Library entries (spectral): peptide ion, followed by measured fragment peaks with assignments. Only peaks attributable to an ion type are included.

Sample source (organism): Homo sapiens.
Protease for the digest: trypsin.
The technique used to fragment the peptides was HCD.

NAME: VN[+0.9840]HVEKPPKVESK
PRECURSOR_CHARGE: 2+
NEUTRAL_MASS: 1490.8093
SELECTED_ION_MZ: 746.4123
110.071|0.16 (immonium H)
129.102|0.08 (y1-18)
147.113|0.05 (y1)
209.140|0.10 (internal HV-28)
216.134|0.04 (y2-18)
226.155|0.04 (internal KP)
234.145|0.21 (y2)
237.134|0.16 (internal HV)
253.093|0.10 (internal N[+0.9840]H)
323.207|0.18 (internal KPP)
324.167|0.05 (a3)
334.151|0.15 (b3-18)
345.177|0.14 (y3-18)
348.166|0.03 (internal HVE-18)
352.161|1.00 (b3)
363.187|0.13 (y3)
366.176|0.05 (internal HVE)
422.276|0.05 (internal PPKV)
423.235|0.11 (a4)
433.219|0.05 (b4-18)
451.229|0.27 (b4)
462.255|0.12 (y4)
481.204|0.06 (internal N[+0.9840]HVE)
494.272|0.05 (internal HVEK)
515.787|0.04 (b9^2+)
551.319|0.11 (internal PPKVE)
552.278|0.05 (a5)
556.317|0.03 (b10-18^2+)
562.262|0.05 (b5-18)
565.320|0.03 (b10^2+)
570.835|0.03 (y10^2+)
580.272|0.23 (b5)
629.842|0.05 (b11^2+)
638.351|0.06 (internal PPKVES)
639.364|0.24 (y11^2+)
673.359|0.03 (b12^2+)
687.404|0.11 (y6)
687.870|0.03 (y12-18^2+)
696.878|0.08 (y12^2+)
708.367|0.11 (b6)
737.405|0.11 (p-18^2+)
766.445|0.10 (y7-18)
784.456|0.90 (y7)
912.551|0.16 (y8)
1023.583|0.09 (y9-18)
1041.593|0.26 (y9)
1129.626|0.03 (b10)
1140.661|0.21 (y10)
1258.678|0.04 (b11)
$$$$
Confidence: very strong, 99%

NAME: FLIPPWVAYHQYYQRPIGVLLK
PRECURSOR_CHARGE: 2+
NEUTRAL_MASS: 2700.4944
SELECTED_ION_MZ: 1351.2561
120.081|0.09 (immonium F)
159.092|0.09 (immonium W)
233.165|0.27 (a2)
256.145|0.02 (internal PW-28)
261.160|0.35 (b2)
284.140|0.06 (internal PW)
356.233|0.03 (b3-18)
373.281|0.03 (y3)
374.244|0.02 (b3)
381.192|0.17 (internal PPW)
383.208|0.04 (internal PWV)
454.246|0.03 (internal PWVA)
480.261|0.21 (internal PPWV)
529.371|0.03 (y5)
551.298|0.14 (internal PPWVA)
714.362|0.09 (internal PPWVAY)
739.509|0.06 (y7)
853.499|0.02 (b7)
895.613|0.04 (y8)
925.012|0.02 (y15^2+)
1023.670|0.03 (y9)
1067.584|0.03 (y17^2+)
1068.086|0.05 (y17^2+ iso1)
1116.111|0.10 (y18^2+)
1116.613|0.16 (y18^2+ iso1)
1164.639|0.44 (y19^2+)
1165.138|1.00 (y19^2+ iso1)
1186.732|0.06 (y10)
1460.835|0.02 (y12-17)
1477.854|0.11 (y12)
1614.914|0.13 (y13)
1615.917|0.15 (y13 iso1)
1777.976|0.08 (y14)
1778.979|0.10 (y14 iso1)
1849.015|0.10 (y15)
1850.016|0.15 (y15 iso1)
1948.083|0.04 (y16)
1949.088|0.05 (y16 iso1)
$$$$
Confidence: very strong, 99%

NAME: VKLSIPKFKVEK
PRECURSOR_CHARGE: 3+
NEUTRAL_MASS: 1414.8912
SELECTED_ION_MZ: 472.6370
102.055|0.04 (immonium E)
120.080|0.18 (immonium F)
129.102|1.00 (y1-18)
130.086|0.07 (y1-17)
147.112|0.06 (y1)
211.143|0.03 (b2-17)
228.170|0.06 (b2)
258.143|0.03 (y2-18)
375.225|0.03 (y3)
429.264|0.03 (y7-18^2+)
438.269|0.18 (y7^2+)
439.612|0.05 (y11^3+)
442.301|0.02 (internal KLSI)
494.811|0.02 (y8^2+)
501.314|0.02 (internal PKFK)
503.321|0.04 (y4)
538.323|0.03 (y9^2+)
594.869|0.13 (y10^2+)
600.384|0.03 (internal PKFKV)
632.376|0.03 (y5-18)
650.386|0.07 (y5)
658.913|0.05 (y11^2+)
729.429|0.07 (internal PKFKVE)
778.480|0.03 (y6)
857.514|0.02 (y7-18)
875.531|0.20 (y7)
1075.642|0.02 (y9)
$$$$
Confidence: very strong, 99%

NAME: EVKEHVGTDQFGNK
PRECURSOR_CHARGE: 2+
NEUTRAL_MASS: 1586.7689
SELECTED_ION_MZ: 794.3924
101.071|0.03 (immonium Q)
102.055|0.03 (a1)
110.071|0.16 (immonium H)
120.081|0.10 (immonium F)
129.102|1.00 (y1-18)
130.086|0.09 (y1-17)
147.113|0.13 (y1)
201.123|0.16 (a2)
209.140|0.05 (internal HV-28)
228.170|0.03 (internal VK)
237.135|0.06 (internal HV)
240.134|0.06 (internal KE-18)
244.093|0.03 (internal DQ)
244.129|0.06 (y2-17)
249.098|0.06 (internal EH-18)
258.145|0.03 (internal KE)
261.156|0.09 (y2)
267.109|0.08 (internal EH)
318.177|0.18 (y3)
339.206|0.03 (b3-18)
357.213|0.04 (b3)
366.178|0.06 (internal EHV)
395.205|0.03 (internal KEH)
465.246|0.12 (y4)
468.244|0.11 (b4-18)
486.257|0.08 (b4)
494.272|0.05 (internal VKEH)
551.769|0.03 (y10^2+)
552.269|0.03 (y10^2+ iso1)
576.278|0.07 (y5-17)
593.303|0.07 (y5)
595.321|0.06 (a5)
605.307|0.08 (b5-18)
623.316|0.05 (b5)
680.338|0.07 (y12^2+)
694.391|0.03 (a6)
704.373|0.07 (b6-18)
708.333|0.03 (y6)
722.387|0.05 (b6)
785.385|0.09 (p-18^2+)
809.382|0.03 (y7)
849.383|0.03 (y8-17)
866.399|0.25 (y8)
965.467|0.13 (y9)
977.470|0.03 (b9-18)
995.477|0.04 (b9)
1085.501|0.03 (y10-17)
1102.529|0.13 (y10)
1231.569|0.05 (y11)
$$$$
Confidence: very strong, 99%

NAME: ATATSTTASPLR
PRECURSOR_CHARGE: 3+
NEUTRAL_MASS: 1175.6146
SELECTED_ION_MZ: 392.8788
131.082|0.07 (internal AS-28)
145.097|0.85 (a2)
155.081|0.32 (b2-18)
159.077|0.08 (internal AS)
161.092|0.08 (internal TS-28)
171.076|0.10 (internal TS-18)
173.092|0.77 (b2)
175.119|0.53 (y1)
183.149|0.10 (internal PL-28)
185.092|0.10 (internal SP)
189.087|0.08 (internal TS)
193.132|0.43 (y3^2+)
211.144|0.07 (internal PL)
226.119|0.20 (b3-18)
236.648|0.12 (y4^2+)
256.129|0.12 (internal ASP)
274.140|0.07 (internal TAT)
288.203|0.16 (y2)
327.165|0.10 (b4-18)
345.177|0.11 (b4)
368.230|0.17 (y3-17)
385.256|0.96 (y3)
414.198|0.08 (b5-18)
455.262|0.06 (y4-17)
472.288|1.00 (y4)
525.315|0.10 (y5-18)
543.325|0.78 (y5)
626.363|0.08 (y6-18)
644.373|0.27 (y6)
745.420|0.07 (y7)
832.453|0.09 (y8)
$$$$
Confidence: very strong, 99%

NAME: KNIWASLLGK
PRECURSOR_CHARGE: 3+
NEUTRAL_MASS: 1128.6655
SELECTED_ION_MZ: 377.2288
129.102|0.40 (y1-18)
130.086|0.16 (y1-17)
147.113|0.27 (y1)
159.092|0.67 (immonium W)
173.129|0.31 (internal SL-28)
186.124|0.16 (y2-18)
200.139|0.18 (internal NI-28)
201.123|0.15 (internal SL)
204.134|1.00 (y2)
226.118|0.07 (b2-17)
228.134|0.06 (internal NI)
243.144|0.14 (b2)
271.658|0.13 (b4^2+)
317.218|0.77 (y3)
328.234|0.05 (a3)
338.219|0.15 (b3-18)
339.202|0.08 (b3-17)
356.229|0.29 (b3)
430.302|0.23 (y4)
517.335|0.50 (y5)
542.308|0.27 (b4)
570.359|0.15 (y6-18)
588.369|0.21 (y6)
613.344|0.23 (b5)
682.361|0.08 (b6-18)
700.378|0.08 (b6)
$$$$
Confidence: very strong, 99%